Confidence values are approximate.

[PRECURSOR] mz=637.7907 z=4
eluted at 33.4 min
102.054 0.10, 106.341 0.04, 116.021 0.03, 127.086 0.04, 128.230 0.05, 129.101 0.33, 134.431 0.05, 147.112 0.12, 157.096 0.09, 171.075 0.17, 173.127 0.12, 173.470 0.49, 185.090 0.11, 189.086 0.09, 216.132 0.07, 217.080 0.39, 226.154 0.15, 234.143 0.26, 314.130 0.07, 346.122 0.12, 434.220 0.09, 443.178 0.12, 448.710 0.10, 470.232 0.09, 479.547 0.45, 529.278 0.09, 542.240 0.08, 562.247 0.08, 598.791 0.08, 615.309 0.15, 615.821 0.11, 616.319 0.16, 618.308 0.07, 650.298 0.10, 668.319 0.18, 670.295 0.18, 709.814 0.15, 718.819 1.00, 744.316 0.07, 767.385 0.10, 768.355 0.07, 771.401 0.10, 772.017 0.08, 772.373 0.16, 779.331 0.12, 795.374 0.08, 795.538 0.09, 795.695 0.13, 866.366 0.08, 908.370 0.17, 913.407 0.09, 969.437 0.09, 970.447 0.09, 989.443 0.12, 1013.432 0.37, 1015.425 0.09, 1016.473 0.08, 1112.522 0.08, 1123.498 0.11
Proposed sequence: TDEPKPSEEVPSESKEESEAESK
How sure: 99%
Modifications: none; Precursor mass error: -0.4 ppm; Intensity explained: 64%; Bonds covered: 15 of 22; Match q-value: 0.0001; Residues whose order the peaks leave open: T1-D2, S7-E9, S12-E13, S14-K15, S18-E19, A20-E21
Fragment assignments: 102.054 is immonium E | 129.101 is y1-H2O | 147.112 is y1 | 157.096 is int(PS-CO) | 185.090 is int(PS) | 189.086 is a2 | 216.132 is y2-H2O | 217.080 is b2 | 226.154 is int(PK) | 234.143 is y2 | 314.130 is int(PSE) | 346.122 is b3 | 434.220 is y4 | 443.178 is b4 | 479.547 is y13^3 | 542.240 is int(PSEEV) | 562.247 is y10^2 | 650.298 is y6 | 668.319 is b6 | 670.295 is y12^2 | 709.814 is y13-H2O^2 | 718.819 is y13^2 | 768.355 is y14^2 | 779.331 is y7 | 866.366 is b8-H2O | 908.370 is y8 | 989.443 is y18^2 | 1013.432 is b9 | 1112.522 is b10 | 1123.498 is y10

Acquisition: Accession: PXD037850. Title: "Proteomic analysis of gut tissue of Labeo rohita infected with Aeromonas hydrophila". Sample species: Labeo rohita. Experimental condition: material: intestine tissue; treatment: vehicle (PBS injection); time: 48 hours post infection. Peptides were generated by digestion with trypsin. The peptide ions were fragmented by HCD; the mass spectrometer was Orbitrap Fusion.